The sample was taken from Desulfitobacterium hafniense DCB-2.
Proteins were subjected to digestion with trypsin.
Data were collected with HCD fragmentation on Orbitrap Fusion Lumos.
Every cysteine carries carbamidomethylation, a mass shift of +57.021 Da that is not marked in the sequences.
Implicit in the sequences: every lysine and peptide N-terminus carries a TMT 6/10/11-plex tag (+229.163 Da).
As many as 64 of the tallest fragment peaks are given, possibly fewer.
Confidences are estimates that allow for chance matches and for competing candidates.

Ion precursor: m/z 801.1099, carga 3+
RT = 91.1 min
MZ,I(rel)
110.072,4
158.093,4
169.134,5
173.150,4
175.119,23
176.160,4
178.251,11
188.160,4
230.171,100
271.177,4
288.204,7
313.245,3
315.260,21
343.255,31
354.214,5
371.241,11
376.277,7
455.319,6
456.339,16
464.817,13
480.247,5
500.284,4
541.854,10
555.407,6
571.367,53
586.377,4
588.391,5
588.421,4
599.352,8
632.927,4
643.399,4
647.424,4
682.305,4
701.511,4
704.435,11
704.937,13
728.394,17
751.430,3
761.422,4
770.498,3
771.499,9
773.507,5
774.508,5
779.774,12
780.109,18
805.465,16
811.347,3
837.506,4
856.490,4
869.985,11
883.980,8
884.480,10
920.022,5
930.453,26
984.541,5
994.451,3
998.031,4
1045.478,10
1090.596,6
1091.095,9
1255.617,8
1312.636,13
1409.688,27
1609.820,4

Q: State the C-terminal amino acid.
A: Arginine (R)

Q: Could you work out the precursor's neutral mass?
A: From (m/z − 1.00728) × 3 we get 2400.308 Da.

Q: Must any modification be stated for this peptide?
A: Yes, this peptide has oxidation on M15.

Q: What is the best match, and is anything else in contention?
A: ILDKPGPLDSDEVEM[Oxidation]IR [99%]

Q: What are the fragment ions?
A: 158.09 = y1-NH3; 175.12 = y1; 230.17 = intact tag; 271.18 = y2-NH3; 288.20 = y2; 315.26 = a1; 343.26 = b1; 371.24 = y3-CH4SO; 456.34 = b2; 464.82 = b4²⁺; 480.25 = int(PGPLD); 500.28 = y4-CH4SO; 541.85 = b6²⁺; 571.37 = b3; 586.38 = int(LDK); 599.35 = y5-CH4SO; 704.44 = b9²⁺; 704.94 = b9²⁺ iso1; 728.39 = y6-CH4SO; 779.77 = prec-CH4SO³⁺; 780.11 = prec-CH4SO³⁺ iso1; 805.47 = b11²⁺; 869.99 = b12²⁺; 930.45 = y8-CH4SO; 994.45 = y8; 1045.48 = y9-CH4SO; 1255.62 = y11-CH4SO; 1312.64 = y12-CH4SO; 1409.69 = y13-CH4SO

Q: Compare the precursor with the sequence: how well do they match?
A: The theoretical m/z is 801.1065, which gives an error of +4.3 ppm.

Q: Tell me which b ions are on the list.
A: b1, b2, b3, b4, b6, b9, b11 and b12.

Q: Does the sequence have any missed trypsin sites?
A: Zero.